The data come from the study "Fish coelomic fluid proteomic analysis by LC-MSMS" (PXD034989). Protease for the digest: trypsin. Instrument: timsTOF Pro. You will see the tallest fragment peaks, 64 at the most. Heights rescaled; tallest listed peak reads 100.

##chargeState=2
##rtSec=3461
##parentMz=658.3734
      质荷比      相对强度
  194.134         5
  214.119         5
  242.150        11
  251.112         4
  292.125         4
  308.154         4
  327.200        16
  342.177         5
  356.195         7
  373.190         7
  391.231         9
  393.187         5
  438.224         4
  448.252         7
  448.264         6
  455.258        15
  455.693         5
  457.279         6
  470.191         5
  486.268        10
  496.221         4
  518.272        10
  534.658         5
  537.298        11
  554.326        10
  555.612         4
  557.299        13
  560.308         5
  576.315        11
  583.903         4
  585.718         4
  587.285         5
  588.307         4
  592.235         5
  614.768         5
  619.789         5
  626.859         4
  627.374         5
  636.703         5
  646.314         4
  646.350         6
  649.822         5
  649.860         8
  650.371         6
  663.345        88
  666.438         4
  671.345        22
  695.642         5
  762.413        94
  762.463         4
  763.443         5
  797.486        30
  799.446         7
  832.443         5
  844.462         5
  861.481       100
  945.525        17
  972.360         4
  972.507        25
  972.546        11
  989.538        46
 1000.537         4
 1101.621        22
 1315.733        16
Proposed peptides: {"VNLQVVSQGPFK": "99%"}
Modifications: none; Theoretical neutral mass: 1314.7296 Da; Precursor neutral mass: 1314.732 Da; Order taken from the database: V1-N2, P10-K12
Peak annotations: 214.12 [b2+]; 242.15 [internal LQ]; 327.20 [b3+]; 373.19 [y7-NH3++]; 391.23 [y3+]; 448.25 [y4+]; 455.26 [b4+]; 486.27 [y9-H2O++]; 537.30 [b5-NH3+]; 554.33 [b5+]; 576.32 [y5+]; 646.31 [y6-NH3+]; 649.86 [precursor-NH3++]; 663.35 [y6+]; 762.41 [y7+]; 844.46 [y8-NH3+]; 861.48 [y8+]; 972.51 [y9-NH3+]; 989.54 [y9+]; 1315.73 [precursor+]